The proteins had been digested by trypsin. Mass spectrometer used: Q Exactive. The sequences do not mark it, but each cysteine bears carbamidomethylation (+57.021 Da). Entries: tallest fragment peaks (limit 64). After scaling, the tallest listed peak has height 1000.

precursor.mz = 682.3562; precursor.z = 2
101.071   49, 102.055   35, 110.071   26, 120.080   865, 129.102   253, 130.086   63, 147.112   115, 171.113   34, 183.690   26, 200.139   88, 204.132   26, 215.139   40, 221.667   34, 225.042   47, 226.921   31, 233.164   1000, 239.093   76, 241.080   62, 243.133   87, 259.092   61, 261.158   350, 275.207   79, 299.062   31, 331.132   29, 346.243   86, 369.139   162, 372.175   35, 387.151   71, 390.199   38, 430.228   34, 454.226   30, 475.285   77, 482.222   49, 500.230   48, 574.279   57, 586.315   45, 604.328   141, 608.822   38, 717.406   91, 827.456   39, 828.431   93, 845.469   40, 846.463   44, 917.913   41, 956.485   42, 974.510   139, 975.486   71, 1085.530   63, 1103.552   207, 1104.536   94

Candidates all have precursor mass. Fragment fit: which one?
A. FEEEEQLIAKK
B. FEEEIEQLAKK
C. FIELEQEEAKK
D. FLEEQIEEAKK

The answer is D. Matches (b and y ions) = 4 for A, 4 for B, 10 for C and 12 for D.

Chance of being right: 0.99
Matched peaks: 147.112 y1, 275.207 y2, 346.243 y3, 475.285 y4, 604.328 y5, 717.406 y6, 845.469 y7, 974.510 y8, 1103.552 y9, 608.822 y10++, 261.158 b2, 390.199 b3, 129.102 y1-H2O, 130.086 y1-NH3, 586.315 y5-H2O, 827.456 y7-H2O, 233.164 a2, 200.139 internal AK, 215.139 internal LE-CO, 241.080 internal EE-H2O, 243.133 internal LE, 259.092 internal EE, 369.139 internal EEQ-H2O, 372.175 internal LEE, 387.151 internal EEQ, 500.230 internal LEEQ, 101.071 imm. Q, 102.055 imm. E, 120.080 imm. F